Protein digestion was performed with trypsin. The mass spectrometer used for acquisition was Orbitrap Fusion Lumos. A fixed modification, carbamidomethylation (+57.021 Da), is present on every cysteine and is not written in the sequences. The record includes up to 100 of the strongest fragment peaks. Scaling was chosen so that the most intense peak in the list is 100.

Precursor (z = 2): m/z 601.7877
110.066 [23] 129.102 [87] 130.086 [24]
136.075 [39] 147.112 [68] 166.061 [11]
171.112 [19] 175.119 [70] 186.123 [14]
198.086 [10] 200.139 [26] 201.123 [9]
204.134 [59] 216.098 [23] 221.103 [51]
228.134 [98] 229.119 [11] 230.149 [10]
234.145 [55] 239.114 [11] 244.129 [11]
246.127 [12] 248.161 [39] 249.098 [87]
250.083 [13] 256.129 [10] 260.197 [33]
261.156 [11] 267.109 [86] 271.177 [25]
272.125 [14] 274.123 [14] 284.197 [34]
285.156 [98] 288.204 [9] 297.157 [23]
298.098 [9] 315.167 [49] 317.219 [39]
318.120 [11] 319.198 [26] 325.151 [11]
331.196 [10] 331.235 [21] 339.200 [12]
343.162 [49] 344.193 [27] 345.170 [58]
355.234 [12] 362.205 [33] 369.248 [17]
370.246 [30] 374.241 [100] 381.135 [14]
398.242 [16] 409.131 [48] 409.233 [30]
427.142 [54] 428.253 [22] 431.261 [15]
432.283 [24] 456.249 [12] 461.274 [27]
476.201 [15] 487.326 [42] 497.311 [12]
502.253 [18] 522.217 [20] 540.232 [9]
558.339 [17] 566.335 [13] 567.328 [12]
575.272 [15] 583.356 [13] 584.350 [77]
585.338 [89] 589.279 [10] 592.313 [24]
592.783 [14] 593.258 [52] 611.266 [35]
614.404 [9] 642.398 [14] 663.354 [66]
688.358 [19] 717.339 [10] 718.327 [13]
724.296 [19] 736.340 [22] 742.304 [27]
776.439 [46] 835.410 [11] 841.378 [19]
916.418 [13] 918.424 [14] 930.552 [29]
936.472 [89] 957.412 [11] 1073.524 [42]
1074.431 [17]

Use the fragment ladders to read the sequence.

The 2+ precursor at m/z 601.7877 corresponds to a neutral mass of 1201.561 Da.

The y-ion series, read from the C-terminus, with a start of 19.018 (water plus a proton):
y1 147.112: +128.094 = K
y2 234.145: +87.033 = S
y3 362.205: +128.060 = Q
y4 461.274: +99.069 = V
y5 592.313: +131.039 = M
y6 663.354: +71.041 = A
y7 776.439: +113.085 = L/I
y8 936.472: +160.033 = C(+57.02)
y9 1073.524: +137.052 = H
Step from the last y ion to MH+: 129.04 = E

The b series is read from the N-terminus and starts from a proton (1.007):
b2 267.109: +266.102 = possibly E + H (order not shown)
b3 427.142: +160.033 = C(+57.02)
b4 540.232: +113.090 = L/I
b5 611.266: +71.034 = A
b6 742.304: +131.038 = M
b7 841.378: +99.074 = V
Last b -> MH+ - H2O (whole peptide): 343.18 = a stretch that the mass alone does not identify

EHCIAMVQSK, calculated mass 1201.558 Da, is the peptide that was matched. The steps do not tell L from I, so the letters chosen there are not shown by the ladders.

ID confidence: confident
Labelled peaks: {"y1 +K": 147.11, "y2 +S": 234.15, "y3 +Q": 362.21, "y4 +V": 461.27, "y5 +M": 592.31, "y6 +A": 663.35, "y7 +I": 776.44, "y8 +C": 936.47, "y9 +H": 1073.52, "b2 +EH": 267.11, "b3 +C": 427.14, "b4 +I": 540.23, "b5 +A": 611.27, "b6 +M": 742.30, "b7 +V": 841.38, "y1-H2O": 129.10, "y1-NH3": 130.09, "y3-H2O": 344.19, "y3-NH3": 345.17, "b2-H2O": 249.10, "b3-H2O": 409.13, "b4-H2O": 522.22, "b5-H2O": 593.26, "b6-H2O": 724.30, "a2": 239.11, "prec-H2O²⁺": 592.78, "int VQS-H2O": 297.16, "int VQS": 315.17, "int CIAM": 476.20}